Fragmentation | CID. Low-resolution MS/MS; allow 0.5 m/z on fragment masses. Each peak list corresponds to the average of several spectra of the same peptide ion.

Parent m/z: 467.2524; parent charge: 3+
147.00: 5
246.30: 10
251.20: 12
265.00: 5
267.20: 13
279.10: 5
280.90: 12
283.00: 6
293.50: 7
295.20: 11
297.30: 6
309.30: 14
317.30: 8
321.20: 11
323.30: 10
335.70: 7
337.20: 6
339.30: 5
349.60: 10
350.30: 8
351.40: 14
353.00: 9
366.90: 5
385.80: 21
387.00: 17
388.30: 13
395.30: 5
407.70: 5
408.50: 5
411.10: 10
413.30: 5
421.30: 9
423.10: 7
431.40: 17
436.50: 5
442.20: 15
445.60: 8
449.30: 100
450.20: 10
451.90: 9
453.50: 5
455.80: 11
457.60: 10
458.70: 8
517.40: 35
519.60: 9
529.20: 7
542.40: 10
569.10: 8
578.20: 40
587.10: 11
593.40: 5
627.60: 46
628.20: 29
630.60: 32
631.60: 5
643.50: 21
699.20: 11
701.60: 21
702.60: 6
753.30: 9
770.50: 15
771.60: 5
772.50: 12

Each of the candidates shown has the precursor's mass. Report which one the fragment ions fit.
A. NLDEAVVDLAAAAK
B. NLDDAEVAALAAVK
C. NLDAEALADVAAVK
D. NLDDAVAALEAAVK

The answer is D.

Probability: 0.99
Interpreted peaks:
- b13 2+, 627.60
- b12 2+, 578.20
- y5, 517.40
- y6, 630.60
- b6, 628.20
- y13 2+, 643.50
- b8 2+, 385.80
- y7, 701.60
- b8, 770.50
- b9 2+, 442.20
- y7 2+, 351.40
- y4, 388.30
- y8, 772.50
- y12 2+, 587.10
- b7, 699.20
- y2, 246.30
- b11 2+, 542.40
- b7 2+, 350.30
- y3, 317.30
- b5, 529.20
- y7 13C, 702.60
- y6 13C, 631.60
- y9 2+, 436.50
- b8 13C, 771.60